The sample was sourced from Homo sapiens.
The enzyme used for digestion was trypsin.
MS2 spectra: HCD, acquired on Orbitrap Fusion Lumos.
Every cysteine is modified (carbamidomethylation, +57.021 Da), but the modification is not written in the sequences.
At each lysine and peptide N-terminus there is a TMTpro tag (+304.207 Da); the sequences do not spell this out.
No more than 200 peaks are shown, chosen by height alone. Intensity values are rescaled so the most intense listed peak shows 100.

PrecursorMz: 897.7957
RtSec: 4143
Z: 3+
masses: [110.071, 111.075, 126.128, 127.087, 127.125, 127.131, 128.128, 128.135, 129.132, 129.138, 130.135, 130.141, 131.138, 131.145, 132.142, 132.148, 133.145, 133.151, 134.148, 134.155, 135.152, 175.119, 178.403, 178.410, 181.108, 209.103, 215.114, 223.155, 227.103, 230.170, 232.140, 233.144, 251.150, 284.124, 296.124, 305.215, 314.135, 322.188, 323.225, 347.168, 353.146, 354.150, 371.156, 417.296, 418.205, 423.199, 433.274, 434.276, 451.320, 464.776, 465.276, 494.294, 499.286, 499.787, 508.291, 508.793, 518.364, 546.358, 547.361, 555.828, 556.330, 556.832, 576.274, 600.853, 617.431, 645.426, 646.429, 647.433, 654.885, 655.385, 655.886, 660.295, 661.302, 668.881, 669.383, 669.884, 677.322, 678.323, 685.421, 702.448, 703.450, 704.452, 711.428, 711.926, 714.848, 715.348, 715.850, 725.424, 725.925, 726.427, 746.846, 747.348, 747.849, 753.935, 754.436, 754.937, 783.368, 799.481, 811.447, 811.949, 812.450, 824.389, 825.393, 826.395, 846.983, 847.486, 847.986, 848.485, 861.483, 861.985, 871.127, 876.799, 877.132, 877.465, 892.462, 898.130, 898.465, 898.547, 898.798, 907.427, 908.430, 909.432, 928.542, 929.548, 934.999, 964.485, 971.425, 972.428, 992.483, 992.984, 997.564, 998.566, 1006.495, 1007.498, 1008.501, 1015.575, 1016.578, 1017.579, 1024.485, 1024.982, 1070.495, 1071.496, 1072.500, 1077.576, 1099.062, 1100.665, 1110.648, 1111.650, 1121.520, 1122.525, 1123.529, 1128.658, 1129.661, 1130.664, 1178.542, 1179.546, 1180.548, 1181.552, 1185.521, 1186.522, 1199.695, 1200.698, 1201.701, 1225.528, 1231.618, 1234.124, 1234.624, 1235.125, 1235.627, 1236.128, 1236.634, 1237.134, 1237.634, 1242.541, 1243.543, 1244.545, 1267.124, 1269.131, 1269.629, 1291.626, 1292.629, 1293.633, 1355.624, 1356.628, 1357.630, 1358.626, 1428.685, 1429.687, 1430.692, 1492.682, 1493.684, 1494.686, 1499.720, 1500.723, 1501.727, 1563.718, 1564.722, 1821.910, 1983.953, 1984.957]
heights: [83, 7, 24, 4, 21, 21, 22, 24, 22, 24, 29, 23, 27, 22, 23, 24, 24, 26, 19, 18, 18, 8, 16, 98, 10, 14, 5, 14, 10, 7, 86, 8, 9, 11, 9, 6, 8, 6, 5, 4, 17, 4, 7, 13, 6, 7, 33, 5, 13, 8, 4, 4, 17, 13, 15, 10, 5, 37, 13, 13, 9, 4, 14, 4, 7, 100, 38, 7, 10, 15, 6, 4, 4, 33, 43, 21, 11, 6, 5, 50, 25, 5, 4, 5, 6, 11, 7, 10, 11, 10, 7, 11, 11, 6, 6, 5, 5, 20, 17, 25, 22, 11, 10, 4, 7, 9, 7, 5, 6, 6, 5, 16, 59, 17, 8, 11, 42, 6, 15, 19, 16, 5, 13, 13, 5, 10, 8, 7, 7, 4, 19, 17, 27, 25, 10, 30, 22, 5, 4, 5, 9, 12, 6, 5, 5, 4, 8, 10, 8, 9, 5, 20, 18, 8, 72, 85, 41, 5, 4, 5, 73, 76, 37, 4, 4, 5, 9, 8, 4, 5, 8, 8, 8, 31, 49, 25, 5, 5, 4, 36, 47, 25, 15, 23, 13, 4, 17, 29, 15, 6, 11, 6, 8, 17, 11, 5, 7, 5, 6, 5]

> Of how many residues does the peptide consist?
Length: 23 residues.

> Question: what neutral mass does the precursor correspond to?
2690.365 Da; that is (m/z − 1.00728) times 3.

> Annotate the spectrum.
mz,ion
175.119,y(1)
232.140,y(2)
347.168,y(3)
418.205,y(4)
576.274,y(6)
677.322,y(7)
824.389,y(8)
971.425,y(9)
1070.495,y(10)
1185.521,y(11)
1242.541,y(12)
1355.624,y(13)
1492.682,y(14)
746.846,y(14)(2+)
1563.718,y(15)
433.274,b(1)
546.358,b(2)
645.426,b(3)
702.448,b(4)
928.542,b(6)
1015.575,b(7)
1128.658,b(8)
1199.695,b(9)
668.881,b(10)(2+)
725.424,b(11)(2+)
753.935,b(12)(2+)
811.447,b(13)(2+)
215.114,y(2)-NH3
660.295,y(7)-NH3
907.427,y(9)-CH4SO
1006.495,y(10)-CH4SO
1121.520,y(11)-CH4SO
1178.542,y(12)-CH4SO
1291.626,y(13)-CH4SO
1428.685,y(14)-CH4SO
714.848,y(14)-CH4SO(2+)
1499.720,y(15)-CH4SO
685.421,b(4)-NH3
997.564,b(7)-H2O
1110.648,b(8)-H2O
518.364,a(2)
617.431,a(3)
1100.665,a(8)
284.124,internal GPE
296.124,internal PES-H2O
314.135,internal PES
322.188,internal IAH
371.156,internal GPES
423.199,internal HIGD
110.071,imm H
305.215,cleaved tag
126.128,tag reporter
127.125,tag reporter
127.131,tag reporter
128.128,tag reporter
128.135,tag reporter
129.132,tag reporter
129.138,tag reporter
130.135,tag reporter
130.141,tag reporter
131.138,tag reporter
131.145,tag reporter
132.142,tag reporter
132.148,tag reporter
133.145,tag reporter
133.151,tag reporter
134.148,tag reporter
134.155,tag reporter
135.152,tag reporter
111.075,imm H 13C
233.144,y(2) 13C
434.276,b(1) 13C
547.361,b(2) 13C
646.429,b(3) 13C
647.433,b(3) 13C2
669.383,b(10)(2+) 13C
669.884,b(10)(2+) 13C2
678.323,y(7) 13C
703.450,b(4) 13C
704.452,b(4) 13C2
725.925,b(11)(2+) 13C
726.427,b(11)(2+) 13C2
747.348,y(14)(2+) 13C
747.849,y(14)(2+) 13C2
754.436,b(12)(2+) 13C
754.937,b(12)(2+) 13C2
811.949,b(13)(2+) 13C
812.450,b(13)(2+) 13C2
825.393,y(8) 13C
826.395,y(8) 13C2
908.430,y(9)-CH4SO 13C
909.432,y(9)-CH4SO 13C2
929.548,b(6) 13C
972.428,y(9) 13C
998.566,b(7)-H2O 13C
1007.498,y(10)-CH4SO 13C
1008.501,y(10)-CH4SO 13C2
1016.578,b(7) 13C
1017.579,b(7) 13C2
1071.496,y(10) 13C
1072.500,y(10) 13C2
1111.650,b(8)-H2O 13C
1122.525,y(11)-CH4SO 13C
1123.529,y(11)-CH4SO 13C2
1129.661,b(8) 13C
1130.664,b(8) 13C2
1179.546,y(12)-CH4SO 13C
1180.548,y(12)-CH4SO 13C2
1181.552,y(12)-CH4SO 13C3
1186.522,y(11) 13C
1200.698,b(9) 13C
1201.701,b(9) 13C2
1292.629,y(13)-CH4SO 13C
1293.633,y(13)-CH4SO 13C2
1356.628,y(13) 13C
1357.630,y(13) 13C2
1358.626,y(13) 13C3
1429.687,y(14)-CH4SO 13C
1430.692,y(14)-CH4SO 13C2
1493.684,y(14) 13C
1494.686,y(14) 13C2
1564.722,y(15) 13C

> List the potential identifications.
QLVGPESIAHIGDVM[Oxidation]FTGTADGR
Reliability: very high

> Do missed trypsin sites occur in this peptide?
No missed cleavages.